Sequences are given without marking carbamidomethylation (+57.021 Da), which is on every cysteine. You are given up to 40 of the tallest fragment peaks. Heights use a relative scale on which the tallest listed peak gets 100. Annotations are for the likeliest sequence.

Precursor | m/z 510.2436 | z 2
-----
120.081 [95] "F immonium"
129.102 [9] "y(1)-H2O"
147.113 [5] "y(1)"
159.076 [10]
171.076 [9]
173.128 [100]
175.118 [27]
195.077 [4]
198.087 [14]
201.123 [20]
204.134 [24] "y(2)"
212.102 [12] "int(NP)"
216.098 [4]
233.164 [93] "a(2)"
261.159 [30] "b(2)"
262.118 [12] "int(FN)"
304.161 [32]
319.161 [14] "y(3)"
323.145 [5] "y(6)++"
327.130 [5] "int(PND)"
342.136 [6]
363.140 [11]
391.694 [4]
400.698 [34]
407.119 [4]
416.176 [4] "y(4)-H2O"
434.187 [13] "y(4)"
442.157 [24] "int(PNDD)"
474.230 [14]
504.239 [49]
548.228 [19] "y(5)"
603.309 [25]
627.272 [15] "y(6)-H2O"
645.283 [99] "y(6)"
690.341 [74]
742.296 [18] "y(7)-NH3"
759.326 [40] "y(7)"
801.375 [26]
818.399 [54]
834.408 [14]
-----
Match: LFNPNDDGK, 99%
Mods: none
Cleavages seen: 7 of 8
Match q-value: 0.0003
Species: Homo sapiens
Apparently also in the isolation window: SLQSVAEER [z=2] - y(1) 175.118, b(2) 201.123, y(2) 304.161, y(4) 504.239, y(5) 603.309, y(6) 690.341, y(7) 818.399

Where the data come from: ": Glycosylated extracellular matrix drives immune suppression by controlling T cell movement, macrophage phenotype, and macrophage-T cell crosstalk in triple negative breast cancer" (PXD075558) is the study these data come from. Sample: Homo sapiens. ECM-focused proteomics of decellularized human triple-negative breast cancer tissue, including matched adjacent tissue. Proteins were cut into peptides with trypsin. Tandem mass spectra were obtained on Q Exactive.